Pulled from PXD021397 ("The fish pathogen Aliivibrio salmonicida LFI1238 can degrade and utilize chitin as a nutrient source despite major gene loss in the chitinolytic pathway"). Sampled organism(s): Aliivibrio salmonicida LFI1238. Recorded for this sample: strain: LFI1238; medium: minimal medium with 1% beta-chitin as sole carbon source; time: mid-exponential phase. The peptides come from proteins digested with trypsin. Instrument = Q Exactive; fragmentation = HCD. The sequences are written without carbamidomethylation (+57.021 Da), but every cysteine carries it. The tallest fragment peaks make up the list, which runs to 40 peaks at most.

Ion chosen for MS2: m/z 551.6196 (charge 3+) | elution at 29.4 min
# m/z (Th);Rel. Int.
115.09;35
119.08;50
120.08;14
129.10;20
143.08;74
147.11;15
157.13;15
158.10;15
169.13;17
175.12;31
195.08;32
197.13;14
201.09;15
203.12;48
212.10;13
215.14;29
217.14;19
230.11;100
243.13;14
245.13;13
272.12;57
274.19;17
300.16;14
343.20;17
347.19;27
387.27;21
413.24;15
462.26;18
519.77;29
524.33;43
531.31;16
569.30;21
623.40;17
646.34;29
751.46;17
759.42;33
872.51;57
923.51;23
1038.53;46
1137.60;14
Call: AAEIMVDGDQVHLVR 0.99
Chemical formula: C70H117N21O23S
Precursor mass error: +1.1 ppm
Explained intensity: 50%
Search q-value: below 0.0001
From protein: Diaminopimelate decarboxylase (lysA, B6EP84)
Residues: 386-400
Organism: Aliivibrio salmonicida
Measured neutral mass: 1651.837 Da
Residues the ladder does not order: I4-M5, G8-D9
Annotated peaks:
- 175.12: y1
- 274.19: y2
- 387.27: y3
- 524.33: y4
- 623.40: y5
- 751.46: y6
- 923.51: y8
- 462.26: y8++
- 1038.53: y9
- 519.77: y9++
- 1137.60: y10
- 569.30: y10++
- 143.08: b2
- 272.12: b3
- 115.09: a2
- 201.09: int(AE)
- 215.14: int(EI-CO)
- 217.14: int(IM-CO)
- 243.13: int(EI)
- 245.13: int(IM)
Probably mixed in: TQLIDAIAEK/2 at m/z 551.31, with y1 147.11, b2 230.11, b3 343.20, y3 347.19, y5 531.31, y6 646.34, y7 759.42, y8 872.51